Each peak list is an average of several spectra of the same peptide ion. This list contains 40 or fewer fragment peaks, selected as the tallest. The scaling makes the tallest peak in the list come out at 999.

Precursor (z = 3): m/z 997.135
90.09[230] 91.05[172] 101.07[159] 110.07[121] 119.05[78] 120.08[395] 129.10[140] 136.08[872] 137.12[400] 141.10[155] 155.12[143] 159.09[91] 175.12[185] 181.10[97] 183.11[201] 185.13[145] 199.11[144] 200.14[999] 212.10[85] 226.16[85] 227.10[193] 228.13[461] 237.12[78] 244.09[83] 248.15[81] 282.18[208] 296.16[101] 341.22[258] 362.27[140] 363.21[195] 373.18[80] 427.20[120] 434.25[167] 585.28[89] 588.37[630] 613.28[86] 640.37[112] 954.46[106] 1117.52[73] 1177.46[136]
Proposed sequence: NLIPPTMWGYNDDVQDYTYDPEK(+8)AK(+8), 60% / other, 40%
Fragment assignments:
90.09[230][?] 91.05[172][?] 101.07[159][immonium Q] 110.07[121][?] 119.05[78][?] 120.08[395][?] 129.10[140][?] 136.08[872][immonium Y] 137.12[400][y1-H2O] 141.10[155][?] 155.12[143][?] 159.09[91][immonium W] 175.12[185][?] 181.10[97][internal-PT-H2O] 183.11[201][?] 185.13[145][?] 199.11[144][internal-PT] 200.14[999][a2] 212.10[85][?] 226.16[85][y2] 227.10[193][internal-PE] 228.13[461][b2] 237.12[78][?] 244.09[83][internal-QD] 248.15[81][?] 282.18[208][?] 296.16[101][internal-PPT] 341.22[258][b3] 362.27[140][y3] 363.21[195][internal-PEK(+8)] 373.18[80][?] 427.20[120][internal-PPTM] 434.25[167][internal-PEK(+8)A] 585.28[89][?] 588.37[630][y5] 613.28[86][internal-PPTMW] 640.37[112][?] 954.46[106][?] 1117.52[73][?] 1177.46[136][?]

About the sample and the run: The sample originates from Escherichia coli. For these spectra the fragmentation method was HCD.